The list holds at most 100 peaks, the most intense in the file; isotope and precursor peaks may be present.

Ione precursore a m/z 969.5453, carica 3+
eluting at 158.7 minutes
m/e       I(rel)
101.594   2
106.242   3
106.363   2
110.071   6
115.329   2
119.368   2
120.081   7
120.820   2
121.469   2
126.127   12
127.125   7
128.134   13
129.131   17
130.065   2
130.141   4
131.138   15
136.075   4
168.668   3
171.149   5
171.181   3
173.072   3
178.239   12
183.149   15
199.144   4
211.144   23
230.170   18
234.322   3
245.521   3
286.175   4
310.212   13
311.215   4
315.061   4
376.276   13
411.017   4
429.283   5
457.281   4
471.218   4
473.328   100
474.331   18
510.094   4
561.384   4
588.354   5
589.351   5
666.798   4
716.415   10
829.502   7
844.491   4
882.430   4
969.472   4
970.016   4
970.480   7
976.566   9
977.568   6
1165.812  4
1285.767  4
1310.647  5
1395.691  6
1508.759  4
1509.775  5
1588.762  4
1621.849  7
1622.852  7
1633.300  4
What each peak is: 376.28 (y1 +K[TMT6plex]), 473.33 (y2 +P), 588.35 (y3 +D), 716.42 (y4 +Q), 829.50 (y5 +I), 976.57 (y6 +F), 1285.77 (y9 +PLV), 199.14 (b2 +VV), 286.18 (b3 +S), 1395.69 (b13), 1508.76 (b14 +L), 1621.85 (b15 +I), 171.15 (a2), 183.15 (internal PL-CO), 211.14 (internal PL), 310.21 (internal PLV), 457.28 (internal PLVF), 110.07 (Imm-H), 120.08 (Imm-F), 230.17 (tag ion), 126.13 (reporter ion), 127.13 (reporter ion), 128.13 (reporter ion), 129.13 (reporter ion), 130.14 (reporter ion), 131.14 (reporter ion), 311.22 (internal PLV isotope), 474.33 (y2 isotope), 977.57 (y6 isotope), 1622.85 (b15 isotope)
Proposed sequence: VVSLDGNFHPLSELIPLVFIQDPK[TMT6plex]
ID confidence: 0.90
Theoretical neutral mass: 2905.6156 Da
Matched intensity: 74%
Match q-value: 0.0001
Species: Felis catus
Observed mass: 2905.614 Da
Residues the ladder does not order: L4-E13, P16-V18

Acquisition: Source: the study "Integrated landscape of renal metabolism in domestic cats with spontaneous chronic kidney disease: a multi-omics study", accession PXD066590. Biological source: Felis catus. Sample details: material: kidney medulla. For digestion, trypsin was used. Tandem mass spectra were obtained on Orbitrap Fusion Lumos.